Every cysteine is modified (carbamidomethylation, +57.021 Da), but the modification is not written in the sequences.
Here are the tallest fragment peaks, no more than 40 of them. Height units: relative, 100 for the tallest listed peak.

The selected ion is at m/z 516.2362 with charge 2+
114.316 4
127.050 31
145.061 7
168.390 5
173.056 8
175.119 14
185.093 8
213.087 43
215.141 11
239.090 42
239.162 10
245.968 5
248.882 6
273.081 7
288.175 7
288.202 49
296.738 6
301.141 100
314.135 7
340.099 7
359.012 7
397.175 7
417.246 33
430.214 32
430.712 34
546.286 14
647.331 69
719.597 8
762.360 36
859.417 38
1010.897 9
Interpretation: GDPN[Deamidated]TEEIR, probability 99%
Elemental formula: C41H66N12O19 | Precursor error: +1.1 ppm | Matched intensity: 59% | Bond coverage: 7 of 8 | Neutral mass: 1030.458 Da | Order taken from the database: G1-D2
Ion assignments:
| m/z | ion |
|---|---|
| 175.119 | y1 |
| 288.202 | y2 |
| 417.246 | y3 |
| 546.286 | y4 |
| 647.331 | y5 |
| 762.360 | y6 |
| 859.417 | y7 |
| 430.214 | y7(2+) |
| 173.056 | b2 |
| 145.061 | a2 |
| 185.093 | DP-CO internal |
| 213.087 | DP internal |
| 314.135 | PN[Deamidated]T internal |
| 430.712 | y7(2+) isotope |

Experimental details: This sample is of Homo sapiens origin. Proteins were digested with trypsin. Acquired with HCD fragmentation.